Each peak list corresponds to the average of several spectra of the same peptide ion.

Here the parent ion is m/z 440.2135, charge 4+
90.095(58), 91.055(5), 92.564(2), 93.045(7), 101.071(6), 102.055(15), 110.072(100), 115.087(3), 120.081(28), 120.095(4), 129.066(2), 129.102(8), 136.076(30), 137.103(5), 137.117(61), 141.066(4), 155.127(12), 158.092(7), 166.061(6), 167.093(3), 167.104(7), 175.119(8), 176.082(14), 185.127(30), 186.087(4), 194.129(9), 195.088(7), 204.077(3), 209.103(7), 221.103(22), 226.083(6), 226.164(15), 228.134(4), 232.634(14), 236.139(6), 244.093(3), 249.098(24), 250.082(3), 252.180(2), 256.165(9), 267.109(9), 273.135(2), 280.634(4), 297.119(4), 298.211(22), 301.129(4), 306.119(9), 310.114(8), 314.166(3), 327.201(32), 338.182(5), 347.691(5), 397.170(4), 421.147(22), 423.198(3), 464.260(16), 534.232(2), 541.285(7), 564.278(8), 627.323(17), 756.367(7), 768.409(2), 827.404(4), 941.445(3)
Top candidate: EHGDLK(+8)ENAEYHAAR(+10)
Estimated confidence: confident, 99%
Modifications: a heavy SILAC label on K6 and a heavy SILAC label on R15
Chemical formula: C61[13C]12H110N18[15N]6O26
Intensity explained: 52%
Backbone bonds with an ion: 9 of 14
Organism: Escherichia coli
Residues the ladder does not order: E1-H2, G3-E7
Identified fragments: 110.072 imm(H) | 327.201 y3 | 185.127 y1 | 136.076 imm(Y) | 249.098 b2-H2O | 421.147 b4-H2O | 627.323 y5 | 464.260 y4 | 102.055 a1 | 232.634 y4++ | 306.119 b3-H2O | 256.165 y2 | 267.109 b2 | 310.114 int. HGD | 756.367 y6 | 158.092 int. NA-CO | 209.103 int. HA | 195.088 int. HG | 226.083 int. EN-H2O | 827.404 y7 | 186.087 int. NA | 301.129 int. YH | 941.445 y8 | 167.093 int. HG-CO | 423.198 int. HGDL | 244.093 int. EN | 314.166 y5++ | 534.232 b5-H2O | 273.135 b7+++

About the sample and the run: This one is from Escherichia coli. Dissociation method: HCD.